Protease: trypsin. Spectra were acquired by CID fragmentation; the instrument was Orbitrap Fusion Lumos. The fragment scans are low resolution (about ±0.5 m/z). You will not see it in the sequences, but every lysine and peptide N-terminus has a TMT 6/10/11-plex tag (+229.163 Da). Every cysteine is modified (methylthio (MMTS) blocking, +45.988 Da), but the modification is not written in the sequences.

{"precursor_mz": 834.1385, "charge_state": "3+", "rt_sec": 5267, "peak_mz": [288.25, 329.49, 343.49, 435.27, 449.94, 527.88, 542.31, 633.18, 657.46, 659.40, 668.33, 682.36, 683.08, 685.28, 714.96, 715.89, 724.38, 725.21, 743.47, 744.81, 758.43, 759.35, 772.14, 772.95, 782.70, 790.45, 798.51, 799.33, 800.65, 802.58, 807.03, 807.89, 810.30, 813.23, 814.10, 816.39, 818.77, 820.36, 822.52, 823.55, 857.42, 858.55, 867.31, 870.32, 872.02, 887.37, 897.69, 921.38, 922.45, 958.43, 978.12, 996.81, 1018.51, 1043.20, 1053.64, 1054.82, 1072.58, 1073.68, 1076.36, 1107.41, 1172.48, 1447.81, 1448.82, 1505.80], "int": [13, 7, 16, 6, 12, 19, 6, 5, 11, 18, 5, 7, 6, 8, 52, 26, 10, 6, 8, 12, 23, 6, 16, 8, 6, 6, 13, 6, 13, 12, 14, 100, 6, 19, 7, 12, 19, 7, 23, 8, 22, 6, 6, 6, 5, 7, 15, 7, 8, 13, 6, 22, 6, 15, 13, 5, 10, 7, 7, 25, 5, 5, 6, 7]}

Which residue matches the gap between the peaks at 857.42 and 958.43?
The residue mass of threonine (T) is 101.05, which matches the gap of 101.01.

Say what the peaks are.
y2+ +LR	288.25
y5+ +LEE	659.40
y6+ +V	758.43
y7+ +V	857.42
y8+ +T	958.43
y9+ +N	1072.58
y12+ +PYD	1447.81
y12++	724.38
y14++ +VG	802.58
b4+	685.28
b4++	343.49
b5+ +L	798.51
b6+ +V	897.69
b8+ +VG	1053.64
b11++ +PYD	714.96
b12++ +N	772.14
b13++ +T	822.52
b14++ +V	872.02
b16++ +VL	978.12
b18++ +EE	1107.41
b4-NH3+	668.33
b10++ or a4+	657.46
y6+ 13C	759.35
b5+ 13C	799.33
y7+ 13C	858.55
b8+ 13C	1054.82
y9+ 13C	1073.68
y12+ 13C	1448.82

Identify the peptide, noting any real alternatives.
RLGELVVGPYDNTVVLEELR [0.99]

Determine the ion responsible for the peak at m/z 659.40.
The peak at m/z 659.40 belongs to y5+, i.e. the last 5 residues (LEELR), charge 1+.

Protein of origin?
Collagen alpha-1(XII) chain (COL12A1, Q99715), residues 1129 to 1148.